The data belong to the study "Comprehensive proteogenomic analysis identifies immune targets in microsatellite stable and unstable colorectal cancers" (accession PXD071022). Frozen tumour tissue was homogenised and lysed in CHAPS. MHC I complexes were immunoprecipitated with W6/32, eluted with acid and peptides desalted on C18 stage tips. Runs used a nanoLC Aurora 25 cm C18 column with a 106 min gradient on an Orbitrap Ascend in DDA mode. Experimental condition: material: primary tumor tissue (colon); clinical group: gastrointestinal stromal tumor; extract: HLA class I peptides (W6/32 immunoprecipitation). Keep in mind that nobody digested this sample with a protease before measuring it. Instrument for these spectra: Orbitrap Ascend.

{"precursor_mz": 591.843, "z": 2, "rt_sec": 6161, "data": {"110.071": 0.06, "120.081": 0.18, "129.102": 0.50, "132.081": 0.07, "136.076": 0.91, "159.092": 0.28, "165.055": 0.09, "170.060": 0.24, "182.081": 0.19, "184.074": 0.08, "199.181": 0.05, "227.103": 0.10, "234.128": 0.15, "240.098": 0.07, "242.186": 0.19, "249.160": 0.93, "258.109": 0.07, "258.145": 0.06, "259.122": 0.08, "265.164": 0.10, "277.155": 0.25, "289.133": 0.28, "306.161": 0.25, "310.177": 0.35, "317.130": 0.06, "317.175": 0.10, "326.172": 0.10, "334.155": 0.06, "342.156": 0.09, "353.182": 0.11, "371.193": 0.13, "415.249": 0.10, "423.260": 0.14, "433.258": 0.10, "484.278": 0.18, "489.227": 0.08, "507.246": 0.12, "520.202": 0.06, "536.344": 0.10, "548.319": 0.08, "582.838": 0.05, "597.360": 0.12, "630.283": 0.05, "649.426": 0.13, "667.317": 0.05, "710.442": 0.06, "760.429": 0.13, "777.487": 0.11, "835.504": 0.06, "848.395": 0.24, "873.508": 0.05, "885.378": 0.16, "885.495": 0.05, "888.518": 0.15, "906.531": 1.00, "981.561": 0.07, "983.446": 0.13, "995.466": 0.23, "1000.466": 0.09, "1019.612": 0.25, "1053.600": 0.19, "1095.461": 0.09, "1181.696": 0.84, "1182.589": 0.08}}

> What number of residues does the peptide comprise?
9 amino acid residues.

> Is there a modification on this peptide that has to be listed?
None.

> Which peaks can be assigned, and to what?
906.531 y7, 249.160 a2, 136.076 immonium Y, 310.177 y2, 1019.612 y8, 277.155 b2, 242.186 LK internal, 182.081 y1, 484.278 LEQL internal, 888.518 y7-H2O, 423.260 y3, 371.193 LEQ internal, 760.429 b6, 649.426 y5, 353.182 LEQ-H2O internal, 777.487 y6, 536.344 y4, 240.098 EQ-H2O internal, 258.109 EQ internal, 582.838 parent-H2O^2, 873.508 b7

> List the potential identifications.
1. YLEQLILKY - 99%
Further peaks fit a co-eluting peptide: WFFGHPEVY (2+, m/z 591.28): 334.155 b2, 507.246 y4, 848.395 y7, 995.466 y8, 1000.466 b8